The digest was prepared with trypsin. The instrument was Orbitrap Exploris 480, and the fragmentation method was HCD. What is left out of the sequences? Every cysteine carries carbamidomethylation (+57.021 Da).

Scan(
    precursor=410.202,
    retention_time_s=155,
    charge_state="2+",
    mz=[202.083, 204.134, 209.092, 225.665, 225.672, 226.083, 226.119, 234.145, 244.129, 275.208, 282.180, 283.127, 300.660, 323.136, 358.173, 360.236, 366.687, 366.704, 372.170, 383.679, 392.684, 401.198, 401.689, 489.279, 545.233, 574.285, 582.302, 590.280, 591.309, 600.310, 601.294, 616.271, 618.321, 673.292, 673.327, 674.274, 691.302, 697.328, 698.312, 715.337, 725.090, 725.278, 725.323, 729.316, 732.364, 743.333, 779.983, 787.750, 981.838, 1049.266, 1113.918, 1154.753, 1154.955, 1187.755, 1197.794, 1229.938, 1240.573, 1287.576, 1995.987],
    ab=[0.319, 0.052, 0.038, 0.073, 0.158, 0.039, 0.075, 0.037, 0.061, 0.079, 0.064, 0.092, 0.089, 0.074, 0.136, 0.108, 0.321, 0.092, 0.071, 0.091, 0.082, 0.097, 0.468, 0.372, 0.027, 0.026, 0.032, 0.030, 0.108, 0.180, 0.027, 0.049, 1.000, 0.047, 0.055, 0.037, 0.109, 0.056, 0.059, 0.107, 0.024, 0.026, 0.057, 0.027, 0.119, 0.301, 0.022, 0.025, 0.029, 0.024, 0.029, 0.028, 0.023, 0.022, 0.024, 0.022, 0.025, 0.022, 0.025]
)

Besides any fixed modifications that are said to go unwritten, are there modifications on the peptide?
No, there is none to report.

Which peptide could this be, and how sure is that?
SNEERGK
Confidence: 99%

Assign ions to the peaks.
202.083 = b2, 204.134 = y2, 300.660 = y5-H2O(2+), 358.173 = y6-NH3(2+), 360.236 = y3, 366.687 = y6(2+), 401.198 = prec-H2O(2+), 401.689 = prec-NH3(2+), 489.279 = y4, 600.310 = y5-H2O, 601.294 = y5-NH3, 616.271 = b5, 618.321 = y5, 673.292 = b6, 715.337 = y6-NH3, 732.364 = y6